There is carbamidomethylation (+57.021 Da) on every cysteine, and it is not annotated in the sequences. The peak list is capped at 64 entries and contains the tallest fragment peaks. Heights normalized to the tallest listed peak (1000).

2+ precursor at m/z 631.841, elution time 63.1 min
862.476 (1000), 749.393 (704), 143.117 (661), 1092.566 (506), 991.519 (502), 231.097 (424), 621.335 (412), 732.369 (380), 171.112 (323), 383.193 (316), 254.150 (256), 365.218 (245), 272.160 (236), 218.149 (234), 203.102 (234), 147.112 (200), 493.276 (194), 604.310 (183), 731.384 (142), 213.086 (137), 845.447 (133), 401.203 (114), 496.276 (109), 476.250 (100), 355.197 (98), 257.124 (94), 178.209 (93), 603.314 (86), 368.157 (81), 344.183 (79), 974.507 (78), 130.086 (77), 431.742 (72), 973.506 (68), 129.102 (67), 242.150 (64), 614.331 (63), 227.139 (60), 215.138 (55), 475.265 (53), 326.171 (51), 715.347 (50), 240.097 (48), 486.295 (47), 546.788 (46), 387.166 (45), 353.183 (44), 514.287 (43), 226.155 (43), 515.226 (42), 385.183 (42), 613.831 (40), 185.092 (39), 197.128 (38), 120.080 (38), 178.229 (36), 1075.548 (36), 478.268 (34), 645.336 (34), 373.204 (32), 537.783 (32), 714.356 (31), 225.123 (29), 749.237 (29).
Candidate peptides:
* GLTELQQQFAK (99%)
Modified residues: none | Calculated monoisotopic mass: 1261.6667 Da | Bond coverage: 9 of 10 | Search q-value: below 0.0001 | Protein: Microtubule cross-linking factor 2 (MTCL2, O94964) | Protein positions: 1001-1011 | Organism: Homo sapiens | Residues whose order the peaks leave open: G1-L2
Annotation: F immonium = 120.080 | y1-H2O = 129.102 | y1-NH3 = 130.086 | a2 = 143.117 | y1 = 147.112 | b2 = 171.112 | int(LT-H2O) = 197.128 | int(TE-CO) = 203.102 | int(TE-H2O) = 213.086 | int(LT) = 215.138 | y2 = 218.149 | int(TE) = 231.097 | int(LQ) = 242.150 | b3-H2O = 254.150 | int(QQ) = 257.124 | b3 = 272.160 | int(LTE-H2O) = 326.171 | int(LTE) = 344.183 | y3 = 365.218 | b4-H2O = 383.193 | int(QQQ) = 385.183 | b4 = 401.203 | y7++ = 431.742 | y4-H2O = 475.265 | y4-NH3 = 476.250 | a5 = 486.295 | y4 = 493.276 | b5-H2O = 496.276 | b5 = 514.287 | y9-H2O++ = 537.783 | y9++ = 546.788 | y5-NH3 = 604.310 | y5 = 621.335 | y6-NH3 = 732.369 | y6 = 749.393 | y7-NH3 = 845.447 | y7 = 862.476 | y8-H2O = 973.506 | y8-H2O isotope = 974.507 | y8 = 991.519 | y9-NH3 = 1075.548 | y9 = 1092.566

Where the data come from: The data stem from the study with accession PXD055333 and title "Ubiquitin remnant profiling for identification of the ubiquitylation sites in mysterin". Biological source: Homo sapiens. Digestion: trypsin. MS/MS on Orbitrap Fusion Lumos, fragmentation by HCD.